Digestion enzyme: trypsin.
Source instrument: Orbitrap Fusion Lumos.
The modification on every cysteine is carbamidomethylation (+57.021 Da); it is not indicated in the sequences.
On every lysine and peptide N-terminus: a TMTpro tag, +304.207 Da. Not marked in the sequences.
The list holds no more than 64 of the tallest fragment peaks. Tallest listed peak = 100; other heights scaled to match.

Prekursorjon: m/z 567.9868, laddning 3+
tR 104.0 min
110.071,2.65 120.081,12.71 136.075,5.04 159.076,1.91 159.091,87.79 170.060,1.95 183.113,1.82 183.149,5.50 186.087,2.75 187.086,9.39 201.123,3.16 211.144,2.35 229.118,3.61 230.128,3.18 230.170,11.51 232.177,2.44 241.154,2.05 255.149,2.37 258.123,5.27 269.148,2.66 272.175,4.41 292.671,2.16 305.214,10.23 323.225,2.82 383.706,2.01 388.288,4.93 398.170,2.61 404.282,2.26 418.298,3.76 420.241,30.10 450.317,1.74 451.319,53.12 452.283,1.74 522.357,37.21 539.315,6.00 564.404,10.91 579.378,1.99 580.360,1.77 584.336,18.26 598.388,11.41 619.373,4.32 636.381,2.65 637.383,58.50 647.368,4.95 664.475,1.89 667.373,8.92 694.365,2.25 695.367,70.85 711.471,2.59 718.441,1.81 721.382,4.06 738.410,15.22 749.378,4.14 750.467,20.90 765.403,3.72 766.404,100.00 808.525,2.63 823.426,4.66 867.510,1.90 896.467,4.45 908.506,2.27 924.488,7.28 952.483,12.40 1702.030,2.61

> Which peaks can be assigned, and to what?
451.32 → y1
522.36 → y2
637.38 → y3
750.47 → y4
420.24 → b1
695.37 → b3
766.40 → b4
952.48 → b5
619.37 → y3-18
749.38 → b4-17
539.32 → a2
667.37 → a3
738.41 → a4
924.49 → a5
201.12 → int LD-28
229.12 → int LD
230.13 → int AW-28
258.12 → int AW
120.08 → imm F
159.09 → imm W
305.21 → whole tag

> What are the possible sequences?
1) DFQAWLDAK (prob. 0.99)

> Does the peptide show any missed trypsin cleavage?
No site was missed.